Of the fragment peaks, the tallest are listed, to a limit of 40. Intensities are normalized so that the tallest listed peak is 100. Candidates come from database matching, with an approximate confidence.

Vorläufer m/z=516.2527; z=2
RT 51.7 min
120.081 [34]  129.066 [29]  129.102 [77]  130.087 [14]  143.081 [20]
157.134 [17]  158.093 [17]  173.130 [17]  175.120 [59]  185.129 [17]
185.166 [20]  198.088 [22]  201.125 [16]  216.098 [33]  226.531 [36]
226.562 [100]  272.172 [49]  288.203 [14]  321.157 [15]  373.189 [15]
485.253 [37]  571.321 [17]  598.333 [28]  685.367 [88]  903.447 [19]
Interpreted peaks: y1 (175.120) | y3 (485.253) | y4 (598.333) | y5 (685.367) | y7 (903.447) | b2 (129.066) | b3 (216.098) | y1-NH3 (158.093) | y2-NH3 (321.157) | b3-H2O (198.088) | internal-SI-CO (173.130) | internal-SI (201.125) | immonium F (120.081)
Best hit: AGSMSIFYR
Confidence: very strong, 99%
PTMs: none
Elemental formula: C46H70N12O13S
Monoisotopic mass: 1030.4906 Da
Error: +0.2 ppm
Share of listed intensity explained: 51%
Backbone bonds with an ion: 6 of 8
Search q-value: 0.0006
Order taken from the database: A1-G2, F7-Y8

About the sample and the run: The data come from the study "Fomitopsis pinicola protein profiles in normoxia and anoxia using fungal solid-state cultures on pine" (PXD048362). Organism(s): Fomitopsis pinicola. Shotgun proteomics compared the brown-rot fungus Fomitopsis pinicola grown in solid-state culture on pine wood under normoxia (air) and anoxia (nitrogen). The aim was to characterise the molecular changes, including wood-degrading enzymes, induced by each atmosphere. The digest was prepared with trypsin. Instrument | Orbitrap Exploris 480.